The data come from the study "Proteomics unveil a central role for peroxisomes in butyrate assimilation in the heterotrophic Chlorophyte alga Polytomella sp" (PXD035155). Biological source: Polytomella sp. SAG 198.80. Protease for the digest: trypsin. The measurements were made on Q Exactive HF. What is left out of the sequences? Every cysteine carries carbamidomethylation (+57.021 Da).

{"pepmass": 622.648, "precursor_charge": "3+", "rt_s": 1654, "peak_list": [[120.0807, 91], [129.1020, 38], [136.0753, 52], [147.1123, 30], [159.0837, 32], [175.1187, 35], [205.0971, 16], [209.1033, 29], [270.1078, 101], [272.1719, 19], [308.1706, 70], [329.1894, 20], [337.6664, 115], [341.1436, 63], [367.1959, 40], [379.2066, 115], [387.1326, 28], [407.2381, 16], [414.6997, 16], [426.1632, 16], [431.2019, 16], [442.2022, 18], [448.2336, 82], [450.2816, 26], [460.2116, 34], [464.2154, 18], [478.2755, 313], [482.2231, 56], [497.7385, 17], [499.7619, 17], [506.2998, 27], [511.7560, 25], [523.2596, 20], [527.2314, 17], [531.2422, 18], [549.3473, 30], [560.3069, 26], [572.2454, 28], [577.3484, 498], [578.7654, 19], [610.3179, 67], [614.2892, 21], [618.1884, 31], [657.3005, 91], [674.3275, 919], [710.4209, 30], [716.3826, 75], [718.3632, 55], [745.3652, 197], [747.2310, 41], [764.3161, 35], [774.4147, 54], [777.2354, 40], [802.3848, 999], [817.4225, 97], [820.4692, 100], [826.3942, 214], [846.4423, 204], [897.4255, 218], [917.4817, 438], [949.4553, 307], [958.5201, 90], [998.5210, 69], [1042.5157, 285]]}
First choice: AHVAVVPGDAFGAPECIR [99%]
Backbone bonds with an ion: 12 of 17 | From protein: Aminotransferase class I/classII large domain-containing protein (PPAR00522_LOCUS736, A0A7S0UML8) | Residues whose order the peaks leave open: A1-H2, P7-D9, P14-E15, C16-I17
Annotation: 175.1187 y1 +R, 448.2336 y3 +CI, 674.3275 y5 +PE, 337.6664 y5^2, 745.3652 y6 +A, 802.3848 y7 +G, 949.4553 y8 +F, 209.1033 b2 +AH, 308.1706 b3 +V, 379.2066 b4 +A, 478.2755 b5 +V, 577.3484 b6 +V, 846.4423 b9 +PGD, 917.4817 b10 +A, 431.2019 y3-NH3, 657.3005 y5-NH3, 450.2816 a5, 549.3473 a6, 205.0971 internal FG, 270.1078 internal PGD, 341.1436 internal PGDA, 387.1326 internal PEC, 407.2381 internal HVAV, 120.0807 immonium F